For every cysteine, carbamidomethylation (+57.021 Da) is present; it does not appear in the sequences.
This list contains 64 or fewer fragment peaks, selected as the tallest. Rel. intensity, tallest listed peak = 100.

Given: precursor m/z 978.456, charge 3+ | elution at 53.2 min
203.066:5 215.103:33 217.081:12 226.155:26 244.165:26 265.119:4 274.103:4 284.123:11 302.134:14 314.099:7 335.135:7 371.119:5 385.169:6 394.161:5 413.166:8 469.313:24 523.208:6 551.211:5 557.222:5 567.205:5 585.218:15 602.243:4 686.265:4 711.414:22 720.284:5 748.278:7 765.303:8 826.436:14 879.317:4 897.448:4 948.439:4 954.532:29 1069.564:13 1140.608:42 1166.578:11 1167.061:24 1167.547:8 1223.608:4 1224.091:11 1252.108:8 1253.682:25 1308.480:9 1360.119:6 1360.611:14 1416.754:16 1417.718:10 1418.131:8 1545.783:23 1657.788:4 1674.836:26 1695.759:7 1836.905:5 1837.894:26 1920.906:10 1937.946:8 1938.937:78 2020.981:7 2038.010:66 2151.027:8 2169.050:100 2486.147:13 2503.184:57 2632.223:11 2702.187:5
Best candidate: VDSEGNYMVTYEEYLADKDNQPKPK
Confidence: confident, 99%
Mods: none | Monoisotopic mass: 2932.3437 Da | Share of listed intensity explained: 83% | Backbone bonds with an ion: 19 of 24 | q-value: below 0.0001 | Organism: Sordaria macrospora | Observed mass: 2932.346 Da | Residues whose order the peaks leave open: V1-D2, G5-N6, N20-Q21, P22-K23, P24-K25
Assigned peaks: internal DS 203.066; b2 215.103; internal SE 217.081; y2-H2O 226.155; y2 244.165; internal TY 265.119; internal SEG 274.103; b3-H2O 284.123; b3 302.134; internal GNY 335.135; internal TYE 394.161; b4-H2O 413.166; y4 469.313; b6-NH3 585.218; b6 602.243; y6 711.414; b7-NH3 748.278; b7 765.303; y7 826.436; b8-NH3 879.317; y8 954.532; y9 1069.564; y10 1140.608; y21 2+ 1252.108; y11 1253.682; y23 2+ 1360.119; y23 2+ 13C 1360.611; y12 1416.754; y13 1545.783; y14-NH3 1657.788; y14 1674.836; y15 1837.894; y16-H2O 1920.906; y16 1938.937; y17-NH3 2020.981; y17 2038.010; y18-H2O 2151.027; y18 2169.050; y21-NH3 2486.147; y21 2503.184; y22 2632.223

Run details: Sample: Sordaria macrospora. The sample: strain: R19027 (wild type); genotype: wild type; genome: PRJNA391581; material: mycelium; time: 7 days; medium: BMM liquid medium; method: trypsin digestion, pH 8. Proteins were cut into peptides with trypsin.